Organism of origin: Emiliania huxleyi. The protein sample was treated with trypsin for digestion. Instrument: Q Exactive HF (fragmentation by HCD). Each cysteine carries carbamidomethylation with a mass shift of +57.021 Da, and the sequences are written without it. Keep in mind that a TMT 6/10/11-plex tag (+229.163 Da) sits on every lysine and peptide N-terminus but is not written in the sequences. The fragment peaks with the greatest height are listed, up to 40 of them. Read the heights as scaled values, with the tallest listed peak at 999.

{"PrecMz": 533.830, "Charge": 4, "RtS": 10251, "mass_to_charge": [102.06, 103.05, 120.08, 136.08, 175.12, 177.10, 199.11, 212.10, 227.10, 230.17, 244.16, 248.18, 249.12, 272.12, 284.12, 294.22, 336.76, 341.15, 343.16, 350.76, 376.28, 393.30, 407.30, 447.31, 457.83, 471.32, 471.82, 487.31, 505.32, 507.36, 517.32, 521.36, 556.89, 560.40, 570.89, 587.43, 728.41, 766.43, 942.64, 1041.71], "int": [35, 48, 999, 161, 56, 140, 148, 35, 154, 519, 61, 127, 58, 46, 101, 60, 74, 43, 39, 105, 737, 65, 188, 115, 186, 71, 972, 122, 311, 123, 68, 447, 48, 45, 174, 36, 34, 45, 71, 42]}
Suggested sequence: KILEVVPEGGFEK - 0.99
Intensity explained: 78%
Annotation:
376.28	y1
505.32	y2
766.43	y5
587.43	b1
294.22	b1++
350.76	b2++
407.30	b3++
942.64	b4
471.82	b4++
1041.71	b5
521.36	b5++
570.89	b6++
487.31	y2-H2O
244.16	y2-H2O++
199.11	internal-PE-CO
227.10	internal-PE
284.12	internal-PEG
341.15	internal-PEGG
102.06	imm(E)
120.08	imm(F)
230.17	cleaved tag